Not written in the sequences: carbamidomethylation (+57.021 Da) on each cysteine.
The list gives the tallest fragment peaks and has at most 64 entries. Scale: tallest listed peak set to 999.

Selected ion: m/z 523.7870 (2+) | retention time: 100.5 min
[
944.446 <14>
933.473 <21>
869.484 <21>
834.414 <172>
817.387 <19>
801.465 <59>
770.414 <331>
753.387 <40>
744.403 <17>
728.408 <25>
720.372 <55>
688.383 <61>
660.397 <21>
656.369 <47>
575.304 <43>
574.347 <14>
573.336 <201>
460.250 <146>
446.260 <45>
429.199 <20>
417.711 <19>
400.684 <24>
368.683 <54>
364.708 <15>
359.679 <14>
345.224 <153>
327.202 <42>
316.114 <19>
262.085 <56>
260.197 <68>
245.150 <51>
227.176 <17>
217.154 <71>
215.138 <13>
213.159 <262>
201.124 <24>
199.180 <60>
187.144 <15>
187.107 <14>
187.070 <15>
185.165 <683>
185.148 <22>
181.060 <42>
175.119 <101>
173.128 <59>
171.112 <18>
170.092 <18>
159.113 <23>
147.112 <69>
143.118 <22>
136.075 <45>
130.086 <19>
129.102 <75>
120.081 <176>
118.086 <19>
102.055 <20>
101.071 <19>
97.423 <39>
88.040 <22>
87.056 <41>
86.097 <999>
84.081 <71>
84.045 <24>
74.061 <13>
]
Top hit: LVNM[Oxidation]LDAVR
Confidence in the match: very high, 99%
Formula: C44H79N13O14S | Calculated monoisotopic mass: 1045.5590 Da | Precursor mass error: +0.4 ppm | Matched intensity: 69% | Bonds covered: 7 of 8 | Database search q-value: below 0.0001 | Protein: Caveolae-associated protein 2 (Cavin2, Q63918) | Precursor neutral mass: 1045.559 Da
Fragment assignments: imm L/I = 86.097 | a2 = 185.165 | y7-CH4SO = 770.414 | b2 = 213.159 | y5 = 573.336 | y7 = 834.414 | y3 = 345.224 | y4 = 460.250 | y1 = 175.119 | int(NM[Oxidation]) = 262.085 | y6 = 720.372 | y6-CH4SO = 656.369 | b3 = 327.202 | imm N = 87.056 | int(AV-CO) = 143.118 | imm D = 88.040 | y8 = 933.473 | y8-CH4SO = 869.484 | y7-NH3 = 817.387 | y7^2 = 417.711 | int(AV) = 171.112 | int(DA) = 187.070

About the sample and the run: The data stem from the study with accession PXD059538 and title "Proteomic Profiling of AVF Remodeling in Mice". Organism of origin: Mus musculus. Recorded for this sample: material: inferior vena cava tissue; time: postoperative day 7. Protease used: trypsin. These spectra were measured on Q Exactive HF.